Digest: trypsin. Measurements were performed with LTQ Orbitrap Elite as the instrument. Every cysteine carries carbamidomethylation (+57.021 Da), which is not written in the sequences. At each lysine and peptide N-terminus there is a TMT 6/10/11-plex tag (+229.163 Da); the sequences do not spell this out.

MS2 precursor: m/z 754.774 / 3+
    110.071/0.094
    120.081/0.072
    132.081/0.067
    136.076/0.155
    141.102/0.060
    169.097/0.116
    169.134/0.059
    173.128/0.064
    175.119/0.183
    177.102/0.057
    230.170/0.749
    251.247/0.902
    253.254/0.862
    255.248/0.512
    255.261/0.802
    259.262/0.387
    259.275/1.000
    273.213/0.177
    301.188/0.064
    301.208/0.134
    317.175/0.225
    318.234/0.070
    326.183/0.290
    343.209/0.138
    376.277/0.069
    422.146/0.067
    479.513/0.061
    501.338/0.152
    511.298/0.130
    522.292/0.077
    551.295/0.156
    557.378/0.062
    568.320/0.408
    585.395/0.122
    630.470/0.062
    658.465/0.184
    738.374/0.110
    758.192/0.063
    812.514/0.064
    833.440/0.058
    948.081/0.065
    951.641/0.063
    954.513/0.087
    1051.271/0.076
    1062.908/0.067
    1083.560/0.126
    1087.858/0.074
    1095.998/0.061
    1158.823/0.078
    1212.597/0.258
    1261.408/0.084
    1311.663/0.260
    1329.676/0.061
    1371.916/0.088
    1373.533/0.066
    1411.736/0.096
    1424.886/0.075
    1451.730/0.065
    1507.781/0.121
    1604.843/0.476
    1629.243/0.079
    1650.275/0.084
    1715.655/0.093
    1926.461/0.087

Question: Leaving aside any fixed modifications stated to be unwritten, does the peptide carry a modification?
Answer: No.

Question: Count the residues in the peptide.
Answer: The peptide has 17 residues.

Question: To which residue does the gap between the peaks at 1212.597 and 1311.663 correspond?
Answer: The residue matching the gap of 99.066 is valine (V), residue mass 99.068.

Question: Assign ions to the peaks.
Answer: y1 = 175.119, y3 = 343.209, y5 = 511.298, y6 = 568.320, y9 = 954.513, y10 = 1083.560, y11 = 1212.597, y12 = 1311.663, y14 = 1507.781, y15 = 1604.843, b1 = 301.208, b2 = 658.465, b5 = 951.641, y3-NH3 = 326.183, y6-NH3 = 551.295, a1 = 273.213, a2 = 630.470, int PPVVE = 522.292, tag ion = 230.170

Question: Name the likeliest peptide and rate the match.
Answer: AKPPVVEESIWGPAPAR
Probability correct: 99%
Close rivals: none close

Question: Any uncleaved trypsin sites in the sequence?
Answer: No missed sites.

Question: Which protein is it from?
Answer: PERQ amino acid-rich with GYF domain-containing protein (MGAL_10B014791, A0A8B6E2A2), residues 1181 to 1197.